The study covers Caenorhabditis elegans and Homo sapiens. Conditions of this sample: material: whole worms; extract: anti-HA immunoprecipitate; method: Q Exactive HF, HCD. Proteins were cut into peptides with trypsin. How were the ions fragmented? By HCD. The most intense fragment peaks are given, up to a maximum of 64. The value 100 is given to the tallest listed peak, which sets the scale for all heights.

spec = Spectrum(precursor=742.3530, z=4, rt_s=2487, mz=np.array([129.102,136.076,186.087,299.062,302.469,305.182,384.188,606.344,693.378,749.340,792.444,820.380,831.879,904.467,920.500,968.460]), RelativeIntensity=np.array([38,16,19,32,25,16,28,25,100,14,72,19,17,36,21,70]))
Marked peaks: {"305.182": "y3 +SAK", "606.344": "y6 +SLT", "693.378": "y7 +S", "792.444": "y8 +V", "920.500": "y9 +Q", "749.340": "b6", "820.380": "b7 +A", "129.102": "y1-H2O", "186.087": "int. AN", "136.076": "immonium Y"}
Match: KQAEYEAADARDQANEANAQVSSLTSAK
Probability correct: 90%
Molecular formula: C121H196N38O49
Theoretical neutral mass: 2965.4013 Da
Matched intensity: 62%
Taxon: Caenorhabditis elegans
Neutral mass: 2965.383 Da
Residues whose order the peaks leave open: K1-E6, A8-A19, S23-T25, S26-K28